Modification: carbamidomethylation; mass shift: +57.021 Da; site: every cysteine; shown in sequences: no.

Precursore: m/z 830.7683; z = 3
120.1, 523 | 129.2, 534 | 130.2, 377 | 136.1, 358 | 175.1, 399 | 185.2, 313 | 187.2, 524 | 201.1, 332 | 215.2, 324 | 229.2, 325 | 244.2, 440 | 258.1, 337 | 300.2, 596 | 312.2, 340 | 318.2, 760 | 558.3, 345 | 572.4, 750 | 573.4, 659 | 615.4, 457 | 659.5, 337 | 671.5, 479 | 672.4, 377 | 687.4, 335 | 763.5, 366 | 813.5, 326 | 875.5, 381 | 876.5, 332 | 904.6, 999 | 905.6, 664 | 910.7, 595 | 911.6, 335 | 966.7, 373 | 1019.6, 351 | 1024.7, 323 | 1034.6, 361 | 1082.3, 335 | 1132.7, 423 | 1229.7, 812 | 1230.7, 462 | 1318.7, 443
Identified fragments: 904.6 y8+ | 1019.6 y9+ +D | 1132.7 y10+ +L | 1318.7 y12+ +SV | 910.7 y16++ | 1024.7 y18++ +DI | 215.2 b2+ +LT | 558.3 b5+ +NND | 1034.6 b19++ | 129.2 y1-H2O+ | 187.2 a2+ | 120.1 immonium F | 905.6 y8+ M+1
Peptide: LTNNDIEQMISVLDPAKKGEFK
Confidence: 90%
PTMs: none
Chemical formula: C109H180N28O36S
Monoisotopic mass: 2489.2836 Da
Precursor mass error: -0.2 ppm
Matched intensity: 35%
Backbone bonds with an ion: 9 of 21
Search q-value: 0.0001
Taxon: Exaiptasia diaphana
Neutral mass: 2489.283 Da
Residues the ladder does not order: L1-T2, E7-I10, S11-V12, P15-G19, E20-K22

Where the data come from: Sample source (organism): Exaiptasia diaphana. Recorded for this sample: material: host tissue fraction (symbionts removed). Digestion of the proteins employed trypsin. For these measurements the instrument was Orbitrap Fusion Lumos and fragmentation was done by HCD. Expect fragment mass errors of up to 0.5 m/z.